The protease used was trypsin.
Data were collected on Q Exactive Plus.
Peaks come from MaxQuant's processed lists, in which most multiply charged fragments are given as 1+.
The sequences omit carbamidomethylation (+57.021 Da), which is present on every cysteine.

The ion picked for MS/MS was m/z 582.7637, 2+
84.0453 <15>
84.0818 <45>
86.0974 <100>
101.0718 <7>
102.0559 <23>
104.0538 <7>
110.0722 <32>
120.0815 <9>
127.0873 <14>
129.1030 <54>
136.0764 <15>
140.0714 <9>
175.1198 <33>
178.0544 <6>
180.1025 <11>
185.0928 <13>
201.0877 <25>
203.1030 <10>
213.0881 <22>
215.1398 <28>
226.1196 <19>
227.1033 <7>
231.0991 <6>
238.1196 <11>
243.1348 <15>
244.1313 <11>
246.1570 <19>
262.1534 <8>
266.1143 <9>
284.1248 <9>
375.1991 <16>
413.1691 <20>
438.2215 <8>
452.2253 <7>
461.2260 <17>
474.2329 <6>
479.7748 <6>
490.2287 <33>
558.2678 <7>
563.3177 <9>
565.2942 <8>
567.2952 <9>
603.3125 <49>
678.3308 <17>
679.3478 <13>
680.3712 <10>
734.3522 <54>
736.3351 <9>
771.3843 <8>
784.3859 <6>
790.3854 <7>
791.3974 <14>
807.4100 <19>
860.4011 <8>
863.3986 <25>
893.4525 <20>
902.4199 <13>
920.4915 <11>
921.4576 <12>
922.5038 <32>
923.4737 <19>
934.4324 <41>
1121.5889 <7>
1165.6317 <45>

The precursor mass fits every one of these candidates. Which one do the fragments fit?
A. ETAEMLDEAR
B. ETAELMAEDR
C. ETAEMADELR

A: ETAEMLDEAR. Matched b and y ion counts: 9 for A, 6 for B and 6 for C.

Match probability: 0.99
Matched peaks: 84.0453 Imm-E-H2O, 86.0974 Imm-L/I, 102.0559 a(1)+, 104.0538 Imm-M, 175.1198 y(1)+, 203.1030 a(2)+, 213.0881 b(2)-H2O+, 231.0991 b(2)+, 246.1570 y(2)+, 284.1248 b(3)-H2O+, 375.1991 y(3)+, 413.1691 b(4)-H2O+, 490.2287 y(4)+, 603.3125 y(5)+, 734.3522 y(6)+, 863.3986 y(7)+, 934.4324 y(8)+